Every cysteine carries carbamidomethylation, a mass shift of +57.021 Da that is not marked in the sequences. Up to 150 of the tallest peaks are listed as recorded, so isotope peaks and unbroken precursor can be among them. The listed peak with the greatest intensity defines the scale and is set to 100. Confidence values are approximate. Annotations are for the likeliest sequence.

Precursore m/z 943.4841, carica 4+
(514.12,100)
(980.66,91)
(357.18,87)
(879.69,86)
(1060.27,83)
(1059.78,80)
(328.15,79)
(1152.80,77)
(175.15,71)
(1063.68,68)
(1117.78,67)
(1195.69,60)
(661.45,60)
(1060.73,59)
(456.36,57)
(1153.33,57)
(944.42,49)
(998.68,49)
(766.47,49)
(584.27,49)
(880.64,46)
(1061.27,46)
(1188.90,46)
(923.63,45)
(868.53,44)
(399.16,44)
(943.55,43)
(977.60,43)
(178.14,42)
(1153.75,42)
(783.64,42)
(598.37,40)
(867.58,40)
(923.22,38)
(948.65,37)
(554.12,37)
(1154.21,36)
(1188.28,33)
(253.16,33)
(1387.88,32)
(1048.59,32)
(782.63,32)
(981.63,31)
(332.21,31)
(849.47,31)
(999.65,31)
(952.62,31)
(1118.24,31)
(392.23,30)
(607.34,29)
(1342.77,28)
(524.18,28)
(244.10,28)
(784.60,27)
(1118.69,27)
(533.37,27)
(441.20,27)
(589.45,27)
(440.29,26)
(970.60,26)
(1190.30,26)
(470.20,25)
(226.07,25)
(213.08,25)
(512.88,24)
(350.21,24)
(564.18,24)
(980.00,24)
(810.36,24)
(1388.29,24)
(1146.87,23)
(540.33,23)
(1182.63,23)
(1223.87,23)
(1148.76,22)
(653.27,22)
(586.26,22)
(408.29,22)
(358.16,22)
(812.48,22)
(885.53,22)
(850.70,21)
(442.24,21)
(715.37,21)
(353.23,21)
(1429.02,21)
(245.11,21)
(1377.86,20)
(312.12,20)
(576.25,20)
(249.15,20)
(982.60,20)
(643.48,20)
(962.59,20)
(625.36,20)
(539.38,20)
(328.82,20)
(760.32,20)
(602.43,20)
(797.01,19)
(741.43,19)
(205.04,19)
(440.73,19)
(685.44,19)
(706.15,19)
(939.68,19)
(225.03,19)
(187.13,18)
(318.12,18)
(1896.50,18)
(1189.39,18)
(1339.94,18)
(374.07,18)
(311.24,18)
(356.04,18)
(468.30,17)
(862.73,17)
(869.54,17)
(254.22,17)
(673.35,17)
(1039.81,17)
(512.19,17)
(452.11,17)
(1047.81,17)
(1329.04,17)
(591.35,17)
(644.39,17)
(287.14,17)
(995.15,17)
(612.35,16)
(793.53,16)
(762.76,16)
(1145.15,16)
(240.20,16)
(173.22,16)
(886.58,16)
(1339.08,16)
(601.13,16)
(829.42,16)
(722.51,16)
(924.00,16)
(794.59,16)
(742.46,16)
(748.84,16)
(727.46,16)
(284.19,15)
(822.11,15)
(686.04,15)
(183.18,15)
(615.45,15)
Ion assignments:
y1 175.15
y2 312.12
y5 685.44
y6 782.63
y7 879.69
y10 1146.87
y13 1429.02
y16++ 923.22
y17++ 980.00
y18++ 1059.78
y20++ 1152.80
y21++ 1188.28
y22++ 1223.87
y24++ 1339.08
y29+++ 1063.68
b2 253.16
b3 350.21
b5 584.27
b8 885.53
b9 998.68
y3-NH3 408.29
b3-H2O 332.21
b6-H2O 653.27
b7-H2O 766.47
y7 isotope 880.64
b9 isotope 999.65
Potential peptides: {"DHPYASLTLPDDAAADCLFLRPGQPGLPPFLLHR": "99%"}
Formula: C172H260N46O48S | Precursor mass error: +0.9 ppm | Backbone bonds with an ion: 19 of 33 | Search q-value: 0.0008 | Observed mass: 3769.907 Da

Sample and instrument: The proteins underwent trypsin digestion. Fragmentation | HCD. MS2 resolution: low (0.5 m/z tolerance).